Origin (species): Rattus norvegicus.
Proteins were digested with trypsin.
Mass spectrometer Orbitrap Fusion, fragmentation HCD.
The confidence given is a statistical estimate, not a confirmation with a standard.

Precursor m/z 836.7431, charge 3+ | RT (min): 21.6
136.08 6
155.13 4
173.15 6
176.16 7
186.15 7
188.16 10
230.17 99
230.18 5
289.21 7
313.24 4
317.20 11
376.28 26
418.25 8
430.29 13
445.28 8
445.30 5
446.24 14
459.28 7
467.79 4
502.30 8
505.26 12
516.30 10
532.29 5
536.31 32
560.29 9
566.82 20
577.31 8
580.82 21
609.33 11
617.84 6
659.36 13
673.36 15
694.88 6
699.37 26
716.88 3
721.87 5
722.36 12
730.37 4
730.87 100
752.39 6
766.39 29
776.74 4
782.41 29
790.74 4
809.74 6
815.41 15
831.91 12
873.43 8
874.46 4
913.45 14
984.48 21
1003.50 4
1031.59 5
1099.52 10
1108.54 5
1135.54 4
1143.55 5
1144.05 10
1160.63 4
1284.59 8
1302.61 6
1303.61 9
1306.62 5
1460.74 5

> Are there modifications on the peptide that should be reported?
Yes; a TMT 6/10/11-plex tag on the N-terminus, a TMT 6/10/11-plex tag on K4, oxidation on M12, carbamidomethylation on C14 and a TMT 6/10/11-plex tag on K15.

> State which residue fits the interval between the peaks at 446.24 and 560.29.
The gap equals 114.05 and corresponds to asparagine (N), which has a residue mass of 114.04.

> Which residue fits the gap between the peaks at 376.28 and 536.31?
Measured gap 160.03 versus residue mass 160.03: a match to cysteine (C) with carbamidomethylation.

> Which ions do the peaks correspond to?
376.28 (y1 +K(+229.16)); 536.31 (y2 +C(+57.02)); 699.37 (y3 +Y); 317.20 (b1 +(+229.16)-S); 446.24 (b2 +E); 560.29 (b3 +N); 459.28 (b4++ +K(+229.16)); 1031.59 (b5 +N); 516.30 (b5++); 1160.63 (b6 +E); 580.82 (b6++); 609.33 (b7++ +G); 673.36 (b8++ +Q); 1460.74 (b9 +D); 730.87 (b9++); 766.39 (b10++ +A); 831.91 (b11++ +M); 782.41 (y4-CH4SO); 913.45 (y5-CH4SO); 984.48 (y6-CH4SO); 1099.52 (y7-CH4SO); 1284.59 (y9-CH4SO); 721.87 (b9-H2O++); 722.36 (b9-NH3++); 289.21 (a1); 418.25 (a2); 532.29 (a3); 815.41 (p-CH4SO+++); 136.08 (imm. Y); 230.17 (tag ion)

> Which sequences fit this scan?
(+229.16)-SENK(+229.16)NEGQDAMM(+15.99)YC(+57.02)K(+229.16) (prob. 0.90); else (+229.16)-SENK(+229.16)NEGQDAM(+15.99)MYC(+57.02)K(+229.16) (prob. 0.10)

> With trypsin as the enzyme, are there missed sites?
Missed cleavage count: 1; located after K4.

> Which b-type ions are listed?
b1, b2, b3, b4, b5, b6, b7, b8, b9, b10 and b11.

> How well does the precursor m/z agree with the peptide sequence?
Expected m/z 836.7427; deviation +0.5 ppm.